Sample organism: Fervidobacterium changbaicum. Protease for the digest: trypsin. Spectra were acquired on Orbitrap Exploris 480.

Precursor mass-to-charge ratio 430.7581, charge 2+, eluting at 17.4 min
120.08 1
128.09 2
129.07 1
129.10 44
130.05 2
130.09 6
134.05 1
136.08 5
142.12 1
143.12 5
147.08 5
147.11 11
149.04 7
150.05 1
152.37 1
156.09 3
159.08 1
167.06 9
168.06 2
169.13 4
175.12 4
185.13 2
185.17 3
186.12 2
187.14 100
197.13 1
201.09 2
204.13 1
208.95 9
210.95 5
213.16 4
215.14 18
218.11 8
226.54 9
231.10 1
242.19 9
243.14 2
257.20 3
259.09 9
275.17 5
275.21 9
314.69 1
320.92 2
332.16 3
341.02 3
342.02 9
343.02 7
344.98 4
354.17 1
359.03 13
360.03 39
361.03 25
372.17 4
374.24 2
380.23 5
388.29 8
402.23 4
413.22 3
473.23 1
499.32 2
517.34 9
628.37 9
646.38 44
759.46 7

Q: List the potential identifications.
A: TLEELKK
Confidence: almost certain, 99%

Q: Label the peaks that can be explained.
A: y1 +K = 147.11 | y2 +K = 275.21 | y3 +L = 388.29 | y4 +E = 517.34 | y5 +E = 646.38 | y6 +L = 759.46 | y6²⁺ = 380.23 | b2 +TL = 215.14 | b4 +EE = 473.23 | y1-H2O = 129.10 | y1-NH3 = 130.09 | y2-H2O = 257.20 | y4-H2O = 499.32 | y5-H2O = 628.37 | y5-H2O²⁺ = 314.69 | b2-H2O = 197.13 | a2 = 187.14 | EE-CO internal = 231.10 | LK internal = 242.19 | LE internal = 243.14 | EE internal = 259.09

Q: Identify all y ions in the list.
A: y1, y2, y3, y4, y5 and y6.

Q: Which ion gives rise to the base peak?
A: At m/z 187.14: a2, corresponding to the first 2 residues (TL), charge 1+, minus CO.

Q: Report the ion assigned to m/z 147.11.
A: The signal at m/z 147.11 corresponds to y1, namely the last residue (K), charge 1+.